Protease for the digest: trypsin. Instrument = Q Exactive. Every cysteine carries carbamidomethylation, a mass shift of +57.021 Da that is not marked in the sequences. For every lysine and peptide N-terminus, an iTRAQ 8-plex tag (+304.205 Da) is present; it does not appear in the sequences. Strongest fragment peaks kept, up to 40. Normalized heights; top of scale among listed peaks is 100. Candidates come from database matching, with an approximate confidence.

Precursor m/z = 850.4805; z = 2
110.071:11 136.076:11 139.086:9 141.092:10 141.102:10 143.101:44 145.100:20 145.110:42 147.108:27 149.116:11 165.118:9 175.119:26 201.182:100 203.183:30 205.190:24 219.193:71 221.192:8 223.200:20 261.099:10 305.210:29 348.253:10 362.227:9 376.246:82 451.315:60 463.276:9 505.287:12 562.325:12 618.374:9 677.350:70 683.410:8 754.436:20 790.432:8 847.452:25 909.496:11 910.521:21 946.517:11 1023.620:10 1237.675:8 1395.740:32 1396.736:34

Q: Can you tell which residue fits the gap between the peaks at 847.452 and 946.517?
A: Observed 99.065, residue mass 99.068, matched to valine (V).

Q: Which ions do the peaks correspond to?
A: 451.315: y1+; 754.436: y4+; 910.521: y6+; 1023.620: y7+; 376.246: b1+; 562.325: b2+; 677.350: b3+; 790.432: b4+; 847.452: b5+; 946.517: b6+; 348.253: a1+; 305.210: tag ion

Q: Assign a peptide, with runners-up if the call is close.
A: AWDIGVATMK
Match confidence: confident

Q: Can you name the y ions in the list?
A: y1, y4, y6 and y7.

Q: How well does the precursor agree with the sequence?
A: Computed m/z 850.4867, giving -7.3 ppm error.

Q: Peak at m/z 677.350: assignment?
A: The ion b3+ gives the peak at m/z 677.350; it corresponds to the first 3 residues (AWD), charge 1+.

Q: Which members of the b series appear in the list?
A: b1, b2, b3, b4, b5 and b6.